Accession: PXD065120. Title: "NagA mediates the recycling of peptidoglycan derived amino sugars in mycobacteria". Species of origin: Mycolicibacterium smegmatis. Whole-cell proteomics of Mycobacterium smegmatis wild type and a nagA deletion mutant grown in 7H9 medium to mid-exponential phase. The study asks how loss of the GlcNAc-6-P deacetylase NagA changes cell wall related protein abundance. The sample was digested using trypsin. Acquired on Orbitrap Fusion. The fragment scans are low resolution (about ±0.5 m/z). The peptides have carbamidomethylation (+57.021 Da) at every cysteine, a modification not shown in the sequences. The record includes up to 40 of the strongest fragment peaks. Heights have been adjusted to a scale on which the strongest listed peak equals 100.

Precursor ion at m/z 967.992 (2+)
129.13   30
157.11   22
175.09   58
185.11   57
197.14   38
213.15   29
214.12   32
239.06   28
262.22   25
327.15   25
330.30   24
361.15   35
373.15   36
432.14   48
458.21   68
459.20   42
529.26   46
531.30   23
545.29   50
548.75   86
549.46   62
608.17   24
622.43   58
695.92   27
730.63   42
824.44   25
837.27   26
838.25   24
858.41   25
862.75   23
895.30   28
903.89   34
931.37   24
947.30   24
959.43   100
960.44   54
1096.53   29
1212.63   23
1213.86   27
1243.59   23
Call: RQEDFIGIHFFSPVDK
ID confidence: near certain
Could also be: nothing close
Mods: none | Theoretical neutral mass: 1933.9686 Da | Intensity explained: 32% | Backbone bonds with an ion: 7 of 15 | Taxon: Mycolicibacterium smegmatis | Neutral mass: 1933.969 Da
Peak assignments:
| m/z | ion |
|---|---|
| 129.13 | a(1) |
| 262.22 | y(2) |
| 361.15 | y(3) |
| 458.21 | y(4) |
| 529.26 | b(4) |
| 545.29 | y(5) |
| 548.75 | b(9)^2 |
| 622.43 | b(10)^2 |
| 695.92 | b(11)^2 |
| 1096.53 | b(9) |
| 1243.59 | b(10) |